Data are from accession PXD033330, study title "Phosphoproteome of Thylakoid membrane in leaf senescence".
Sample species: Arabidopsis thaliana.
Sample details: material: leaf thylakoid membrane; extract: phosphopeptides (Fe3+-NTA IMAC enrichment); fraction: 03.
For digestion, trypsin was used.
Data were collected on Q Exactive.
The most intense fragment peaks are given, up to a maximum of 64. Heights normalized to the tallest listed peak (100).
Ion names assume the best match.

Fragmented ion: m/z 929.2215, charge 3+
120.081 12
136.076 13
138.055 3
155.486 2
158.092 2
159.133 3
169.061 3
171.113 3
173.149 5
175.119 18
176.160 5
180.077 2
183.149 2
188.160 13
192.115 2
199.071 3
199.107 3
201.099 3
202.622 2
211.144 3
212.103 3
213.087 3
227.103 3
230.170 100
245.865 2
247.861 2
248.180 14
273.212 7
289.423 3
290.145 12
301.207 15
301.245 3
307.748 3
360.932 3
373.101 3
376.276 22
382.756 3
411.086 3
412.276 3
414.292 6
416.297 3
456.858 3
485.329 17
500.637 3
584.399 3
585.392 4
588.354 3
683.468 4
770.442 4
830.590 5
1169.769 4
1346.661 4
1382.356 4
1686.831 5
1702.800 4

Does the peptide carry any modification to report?
Yep: a TMT 6/10/11-plex tag on the N-terminus, a TMT 6/10/11-plex tag on K7, phosphorylation on T13, a TMT 6/10/11-plex tag on K15 and a TMT 6/10/11-plex tag on K16.

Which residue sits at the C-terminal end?
That is lysine (K).

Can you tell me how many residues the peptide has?
It has 16 residues.

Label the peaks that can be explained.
{"y(1)": 376.28, "y(3)": 830.59, "b(1)": 301.21, "b(2)": 414.29, "b(3)": 485.33, "b(4)": 584.40, "b(5)": 683.47, "b(7)": 1169.77, "b(7)^2+": 585.39, "a(1)": 273.21, "cleaved tag": 230.17}

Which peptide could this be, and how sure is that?
[TMT6plex]-ALAVVEK[TMT6plex]PIEEHT[Phospho]PK[TMT6plex]K[TMT6plex] (confidence 0.99)

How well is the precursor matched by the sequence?
The computed m/z is 929.2181; the error is therefore +3.6 ppm.